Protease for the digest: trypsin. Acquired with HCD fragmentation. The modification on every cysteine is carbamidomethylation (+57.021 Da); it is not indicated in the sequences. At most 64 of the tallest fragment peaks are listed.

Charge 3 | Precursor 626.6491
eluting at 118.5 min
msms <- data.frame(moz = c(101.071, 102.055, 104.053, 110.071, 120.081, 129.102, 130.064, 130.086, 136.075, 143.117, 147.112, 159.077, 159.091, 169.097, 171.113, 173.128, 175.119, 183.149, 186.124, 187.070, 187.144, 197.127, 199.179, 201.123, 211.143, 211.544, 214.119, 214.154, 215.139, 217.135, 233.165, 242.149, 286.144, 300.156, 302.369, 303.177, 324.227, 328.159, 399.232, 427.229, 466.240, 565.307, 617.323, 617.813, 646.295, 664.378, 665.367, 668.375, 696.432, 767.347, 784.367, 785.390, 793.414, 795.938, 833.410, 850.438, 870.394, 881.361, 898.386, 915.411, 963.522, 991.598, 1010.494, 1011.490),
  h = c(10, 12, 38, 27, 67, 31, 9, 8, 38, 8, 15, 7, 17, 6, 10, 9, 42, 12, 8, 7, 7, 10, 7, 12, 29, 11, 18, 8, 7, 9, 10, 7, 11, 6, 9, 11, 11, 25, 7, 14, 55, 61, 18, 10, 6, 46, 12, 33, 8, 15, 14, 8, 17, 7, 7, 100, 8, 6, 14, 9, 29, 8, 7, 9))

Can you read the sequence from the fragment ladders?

Taking the precursor at m/z 626.6491 with its charge of 3+, we get a neutral mass of 1876.925 Da.

y series, read from the C-terminus, starting from water plus a proton (19.018):
y1 175.119: +156.101 = R
y2 303.177: +128.058 = Q
y3 466.240: +163.063 = Y
y4 565.307: +99.067 = V
y5 664.378: +99.071 = V
y6 793.414: +129.036 = E
y7 850.438: +57.024 = G
y8 963.522: +113.084 = L/I
Remaining mass between the last y ion and MH+: 914.41 = a gap of unknown composition

b series (read from the N-terminus; start 1.007, a proton):
b2 214.119: +213.112 = a gap that may be G + R, or N + V (this step gives no order)
b3 328.159: +114.040 = N
b4 427.229: +99.070 = V
b? 784.367: +357.138 = a gap of unknown composition
b? 915.411: +131.044 = M

Combined: (213.112 Da)NV(357.138 Da)MLGEVVYQR. These steps give only the mass of each gap. I and L are not distinguished.

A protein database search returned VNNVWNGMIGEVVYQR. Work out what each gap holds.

VN weighs 213.111, for the gap of 213.112.
WNG weighs 357.144, for the gap of 357.138.
Its calculated mass is 1876.925 Da, and the precursor gives 1876.925.

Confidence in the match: 99%
Fragment annotation: y7 = 850.438 | y4 = 565.307 | y3 = 466.240 | y5 = 664.378 | y1 = 175.119 | immonium M = 104.053 | immonium Y = 136.075 | y8 = 963.522 | b3 = 328.159 | b2 = 214.119 | y6 = 793.414 | immonium W = 159.091 | b7-17 = 767.347 | b8-17 = 898.386 | b7 = 784.367 | b4 = 427.229 | immonium E = 102.055 | int GEV = 286.144 | y2 = 303.177 | immonium Q = 101.071 | int IG = 171.113 | b8 = 915.411 | b9-18 isotope = 1011.490 | a2 = 186.124 | int IG-28 = 143.117 | a4 = 399.232 | int GE = 187.070 | int GE-28 = 159.077 | y7-17 = 833.410 | b9-18 = 1010.494 | int IGE = 300.156